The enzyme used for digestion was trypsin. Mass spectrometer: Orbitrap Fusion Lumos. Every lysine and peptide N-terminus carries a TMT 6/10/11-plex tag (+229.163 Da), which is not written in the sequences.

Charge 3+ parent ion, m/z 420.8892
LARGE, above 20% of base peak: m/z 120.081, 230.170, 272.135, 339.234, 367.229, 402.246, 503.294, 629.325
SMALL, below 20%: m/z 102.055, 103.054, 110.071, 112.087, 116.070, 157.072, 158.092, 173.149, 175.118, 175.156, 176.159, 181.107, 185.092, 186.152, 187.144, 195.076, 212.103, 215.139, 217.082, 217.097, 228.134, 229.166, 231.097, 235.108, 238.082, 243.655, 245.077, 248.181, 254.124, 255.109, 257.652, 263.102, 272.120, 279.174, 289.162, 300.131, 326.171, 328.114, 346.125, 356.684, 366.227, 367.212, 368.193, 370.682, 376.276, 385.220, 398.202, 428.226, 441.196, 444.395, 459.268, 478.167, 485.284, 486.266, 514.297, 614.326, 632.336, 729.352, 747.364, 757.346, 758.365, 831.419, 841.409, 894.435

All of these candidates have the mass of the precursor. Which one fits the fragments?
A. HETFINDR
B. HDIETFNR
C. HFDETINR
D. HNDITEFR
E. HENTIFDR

C, that is, HFDETINR. Looking at matched b and y ions, we get 4 for A, 4 for B, 12 for C, 3 for D and 5 for E.

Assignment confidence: very strong
Assigned peaks: [(175.118, "y1+"), (289.162, "y2+"), (402.246, "y3+"), (503.294, "y4+"), (632.336, "y5+"), (747.364, "y6+"), (894.435, "y7+"), (367.229, "b1+"), (514.297, "b2+"), (257.652, "b2++"), (629.325, "b3+"), (758.365, "b4+"), (158.092, "y1-NH3+"), (272.135, "y2-NH3+"), (385.220, "y3-NH3+"), (485.284, "y4-H2O+"), (486.266, "y4-NH3+"), (614.326, "y5-H2O+"), (729.352, "y6-H2O+"), (370.682, "b4-H2O++"), (841.409, "b5-H2O+"), (339.234, "a1+"), (187.144, "int. TI-CO"), (215.139, "int. TI"), (217.082, "int. DE-CO"), (228.134, "int. IN"), (231.097, "int. ET"), (235.108, "int. FD-CO"), (245.077, "int. DE"), (263.102, "int. FD"), (328.114, "int. DET-H2O"), (346.125, "int. DET"), (102.055, "Imm-E"), (110.071, "Imm-H"), (112.087, "Imm-R-NH3"), (120.081, "Imm-F"), (230.170, "tag ion")]